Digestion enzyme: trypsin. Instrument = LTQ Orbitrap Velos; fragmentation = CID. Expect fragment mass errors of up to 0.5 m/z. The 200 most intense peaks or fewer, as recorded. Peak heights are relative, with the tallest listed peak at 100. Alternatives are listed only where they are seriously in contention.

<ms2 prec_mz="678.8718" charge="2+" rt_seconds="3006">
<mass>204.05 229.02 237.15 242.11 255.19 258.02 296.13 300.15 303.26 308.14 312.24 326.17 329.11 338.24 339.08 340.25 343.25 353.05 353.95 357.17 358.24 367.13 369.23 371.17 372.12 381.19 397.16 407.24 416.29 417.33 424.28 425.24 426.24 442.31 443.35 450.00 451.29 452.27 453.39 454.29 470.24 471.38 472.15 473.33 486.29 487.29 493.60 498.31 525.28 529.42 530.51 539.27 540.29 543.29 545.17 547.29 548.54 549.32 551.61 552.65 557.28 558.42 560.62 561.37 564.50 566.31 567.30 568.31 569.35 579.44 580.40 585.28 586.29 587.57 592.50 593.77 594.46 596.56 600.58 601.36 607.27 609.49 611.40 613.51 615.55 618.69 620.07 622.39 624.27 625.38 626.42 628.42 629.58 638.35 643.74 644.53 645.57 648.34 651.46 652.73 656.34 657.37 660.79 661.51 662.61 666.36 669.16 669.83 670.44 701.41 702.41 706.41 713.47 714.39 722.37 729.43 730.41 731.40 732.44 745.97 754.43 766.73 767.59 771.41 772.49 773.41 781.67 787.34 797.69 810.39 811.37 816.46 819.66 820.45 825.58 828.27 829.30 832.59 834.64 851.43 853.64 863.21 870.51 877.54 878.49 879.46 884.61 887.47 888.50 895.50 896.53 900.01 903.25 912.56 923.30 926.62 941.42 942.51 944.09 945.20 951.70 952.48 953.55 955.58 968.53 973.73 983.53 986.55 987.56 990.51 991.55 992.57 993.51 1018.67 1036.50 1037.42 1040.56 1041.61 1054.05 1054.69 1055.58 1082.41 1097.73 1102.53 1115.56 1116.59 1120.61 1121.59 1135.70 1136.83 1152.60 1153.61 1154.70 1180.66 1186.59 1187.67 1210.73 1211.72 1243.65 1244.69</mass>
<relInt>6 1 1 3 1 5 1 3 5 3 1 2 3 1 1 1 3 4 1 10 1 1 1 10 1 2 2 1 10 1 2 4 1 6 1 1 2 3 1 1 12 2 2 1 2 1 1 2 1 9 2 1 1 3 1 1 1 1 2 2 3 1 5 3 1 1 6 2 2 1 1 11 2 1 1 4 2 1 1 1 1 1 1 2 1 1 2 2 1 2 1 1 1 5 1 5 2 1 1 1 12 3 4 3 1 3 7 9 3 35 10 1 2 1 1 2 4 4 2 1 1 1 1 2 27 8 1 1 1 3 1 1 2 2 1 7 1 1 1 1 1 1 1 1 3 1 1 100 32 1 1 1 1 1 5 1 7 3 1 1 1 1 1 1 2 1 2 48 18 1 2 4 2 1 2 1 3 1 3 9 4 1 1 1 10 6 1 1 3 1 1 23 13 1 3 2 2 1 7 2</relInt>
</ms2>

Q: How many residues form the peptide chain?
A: It has 14 residues.

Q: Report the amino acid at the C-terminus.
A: Lysine, symbol K.

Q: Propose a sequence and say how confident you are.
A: IGAEVDAGDILVGK
ID confidence: 0.99

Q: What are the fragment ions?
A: y2 at 204.05, b3 at 242.11, y3 at 303.26, a4 at 343.25, b4 at 371.17, b4 M+1 at 372.12, y4 at 416.29, y4 M+1 at 417.33, a5 at 442.31, b5-H2O at 452.27, b5-H2O M+1 at 453.39, b5 at 470.24, b5 M+1 at 471.38, y5 at 529.42, y5 M+1 at 530.51, a6 at 557.28, b6-H2O at 567.30, b6-H2O M+1 at 568.31, b6 at 585.28, b6 M+1 at 586.29, y12²⁺ at 593.77, b7-H2O at 638.35, y6 at 644.53, y6 M+1 at 645.57, b7 at 656.34, b7 M+1 at 657.37, p-H2O²⁺ at 669.83, y7 at 701.41, y7 M+1 at 702.41, b8 at 713.47, b8 M+1 at 714.39, y8 at 772.49, y8 M+1 at 773.41, b9-H2O at 810.39, b9-H2O M+1 at 811.37, b9 at 828.27, b9 M+1 at 829.30, y9 at 887.47, y9 M+1 at 888.50, b10 at 941.42, b10 M+1 at 942.51, y10 at 986.55, y10 M+1 at 987.56, b11 at 1054.69, b11 M+1 at 1055.58, y11 at 1115.56, y11 M+1 at 1116.59, b12 at 1153.61, b12 M+1 at 1154.70, y12 at 1186.59, y12 M+1 at 1187.67, y13 at 1243.65, y13 M+1 at 1244.69

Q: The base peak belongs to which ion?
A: Assignment for m/z 887.47: y9, i.e. the last 9 residues (DAGDILVGK), charge 1+.

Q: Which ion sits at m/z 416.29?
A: Peak m/z 416.29 -> y4: the last 4 residues (LVGK), charge 1+.